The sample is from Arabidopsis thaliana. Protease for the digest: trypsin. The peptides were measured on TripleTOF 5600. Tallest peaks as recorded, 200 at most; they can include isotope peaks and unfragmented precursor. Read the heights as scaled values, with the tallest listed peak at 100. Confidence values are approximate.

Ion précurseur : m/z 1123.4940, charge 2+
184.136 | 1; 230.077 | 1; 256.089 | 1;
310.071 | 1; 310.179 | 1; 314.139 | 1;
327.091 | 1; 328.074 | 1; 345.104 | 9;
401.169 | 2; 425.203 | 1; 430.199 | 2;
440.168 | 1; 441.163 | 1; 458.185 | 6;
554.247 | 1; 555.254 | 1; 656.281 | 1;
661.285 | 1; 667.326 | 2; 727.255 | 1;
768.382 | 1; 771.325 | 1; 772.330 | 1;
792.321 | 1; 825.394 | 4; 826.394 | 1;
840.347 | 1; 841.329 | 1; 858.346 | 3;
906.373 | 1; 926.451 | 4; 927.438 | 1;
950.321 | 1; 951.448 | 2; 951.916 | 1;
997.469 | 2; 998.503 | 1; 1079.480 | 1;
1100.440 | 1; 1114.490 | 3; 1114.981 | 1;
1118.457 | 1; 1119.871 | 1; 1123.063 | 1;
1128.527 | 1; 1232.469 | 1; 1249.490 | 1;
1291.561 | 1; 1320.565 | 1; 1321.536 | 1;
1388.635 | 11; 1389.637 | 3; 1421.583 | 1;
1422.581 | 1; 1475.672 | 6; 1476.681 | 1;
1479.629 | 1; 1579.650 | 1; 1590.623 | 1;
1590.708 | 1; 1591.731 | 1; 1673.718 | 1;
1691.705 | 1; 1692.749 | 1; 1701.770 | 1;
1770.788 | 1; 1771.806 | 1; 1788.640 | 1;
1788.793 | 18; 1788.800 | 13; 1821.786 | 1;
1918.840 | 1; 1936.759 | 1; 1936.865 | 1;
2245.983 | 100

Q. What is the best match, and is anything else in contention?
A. {"DNDLPTDSPYMATGTLEDYK": "99%"}

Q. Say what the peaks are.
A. y2 (310.179) | y3 (425.203) | y4 (554.247) | y5 (667.326) | y6 (768.382) | y7 (825.394) | y8 (926.451) | y9 (997.469) | y10 (1128.527) | y12 (1388.635) | y13 (1475.672) | y14 (1590.708) | y16 (1788.800) | y17++ (951.448) | b2 (230.077) | b3 (345.104) | b4 (458.185) | b6 (656.281) | b7 (771.325) | b8 (858.346) | b10 (1118.457) | b11 (1249.490) | b12 (1320.565) | b13 (1421.583) | b15 (1579.650) | b16 (1692.749) | b17 (1821.786) | y15-H2O (1673.718) | y16-H2O (1770.788) | b3-H2O (327.091) | b3-NH3 (328.074) | b4-NH3 (441.163) | b8-H2O (840.347) | b8-NH3 (841.329) | b10-H2O (1100.440) | b11-NH3 (1232.469) | prec-H2O++ (1114.490) | prec (2245.983) | PTDS internal (401.169) | PTDSPY internal (661.285) | y4 iso1 (555.254) | b7 iso1 (772.330) | y7 iso1 (826.394) | y12 iso1 (1389.637) | b13 iso1 (1422.581) | y13 iso1 (1476.681) | y16-H2O iso1 (1771.806)

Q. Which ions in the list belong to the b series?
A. b2, b3, b4, b6, b7, b8, b10, b11, b12, b13, b15, b16 and b17.

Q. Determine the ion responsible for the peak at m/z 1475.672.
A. Ion y13 is the peak at m/z 1475.672: the last 13 residues (SPYMATGTLEDYK), charge 1+.

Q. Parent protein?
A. (thale cress) hypothetical protein (AT9943_LOCUS7455, A0A7G2E8B7), residues 111 to 130 (not unique: other genes encoding it, 2).

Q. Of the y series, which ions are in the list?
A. y2, y3, y4, y5, y6, y7, y8, y9, y10, y12, y13, y14, y16 and y17.